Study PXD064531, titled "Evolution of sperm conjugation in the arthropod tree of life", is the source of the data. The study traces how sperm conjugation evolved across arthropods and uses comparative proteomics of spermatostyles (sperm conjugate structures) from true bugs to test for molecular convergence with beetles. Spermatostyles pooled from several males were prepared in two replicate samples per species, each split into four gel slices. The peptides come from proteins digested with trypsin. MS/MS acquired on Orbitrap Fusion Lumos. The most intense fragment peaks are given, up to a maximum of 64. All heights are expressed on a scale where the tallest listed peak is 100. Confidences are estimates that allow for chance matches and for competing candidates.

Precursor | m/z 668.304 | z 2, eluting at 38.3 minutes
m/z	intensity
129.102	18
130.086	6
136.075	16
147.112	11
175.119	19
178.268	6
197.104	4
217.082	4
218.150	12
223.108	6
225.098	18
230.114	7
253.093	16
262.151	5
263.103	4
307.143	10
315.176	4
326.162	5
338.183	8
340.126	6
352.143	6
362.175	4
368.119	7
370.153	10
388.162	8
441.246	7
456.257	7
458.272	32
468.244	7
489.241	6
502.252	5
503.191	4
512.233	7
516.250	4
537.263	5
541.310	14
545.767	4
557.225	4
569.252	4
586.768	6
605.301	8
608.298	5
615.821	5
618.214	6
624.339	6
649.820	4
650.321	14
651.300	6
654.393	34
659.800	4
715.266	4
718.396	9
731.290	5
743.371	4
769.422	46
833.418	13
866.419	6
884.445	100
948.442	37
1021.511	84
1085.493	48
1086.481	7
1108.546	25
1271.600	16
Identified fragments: 175.119 is y1 +R; 262.151 is y2 +S; 458.272 is y4 +PV; 605.301 is y5 +M[Oxidation]; 718.396 is y6 +L; 833.418 is y7 +D; 948.442 is y8 +D; 1085.493 is y9 +H; 586.768 is y10 2+ +S; 388.162 is b3 +YSH; 503.191 is b4 +D; 618.214 is b5 +D; 731.290 is b6 +L; 441.246 is y4-NH3; 541.310 is y5-CH4SO; 654.393 is y6-CH4SO; 769.422 is y7-CH4SO; 884.445 is y8-CH4SO; 1021.511 is y9-CH4SO; 370.153 is b3-H2O; 223.108 is a2; 659.800 is parent-NH3 2+; 340.126 is internal SHD; 368.119 is internal HDD; 136.075 is imm Y
Suggested sequence: YSHDDLM[Oxidation]PVSR, 0.99
Mods: oxidation on M7
Formula: C56H86N16O20S
Share of listed intensity explained: 64%
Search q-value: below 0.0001
Neutral mass: 1334.593 Da